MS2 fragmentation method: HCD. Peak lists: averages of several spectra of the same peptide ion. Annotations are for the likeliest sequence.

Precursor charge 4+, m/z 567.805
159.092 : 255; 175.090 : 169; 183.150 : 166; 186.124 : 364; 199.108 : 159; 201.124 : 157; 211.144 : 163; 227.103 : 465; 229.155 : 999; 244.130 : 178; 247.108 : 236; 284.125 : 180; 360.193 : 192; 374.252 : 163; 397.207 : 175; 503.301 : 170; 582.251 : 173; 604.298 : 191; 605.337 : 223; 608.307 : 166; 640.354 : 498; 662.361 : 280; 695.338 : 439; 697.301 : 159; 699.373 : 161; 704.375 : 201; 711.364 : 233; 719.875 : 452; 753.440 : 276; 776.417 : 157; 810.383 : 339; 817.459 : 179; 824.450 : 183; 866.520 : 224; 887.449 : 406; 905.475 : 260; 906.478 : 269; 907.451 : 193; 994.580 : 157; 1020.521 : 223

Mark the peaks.
y3 +ARK: 374.252
y5 +HE: 640.354
y6 +I: 753.440
y7 +L: 866.520
y8 +Q: 994.580
y10^2+ +SQ: 605.337
y11^2+ +N: 662.361
y12^2+ +D: 719.875
y13^2+ +L: 776.417
b5: 604.298
y12-NH3^2+: 711.364
y14-NH3^2+: 824.450
b2-H2O: 247.108
b3-H2O: 360.193
b6-H2O: 699.373

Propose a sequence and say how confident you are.
YTLPELLDNSQQLIHEARK
Match confidence: 99%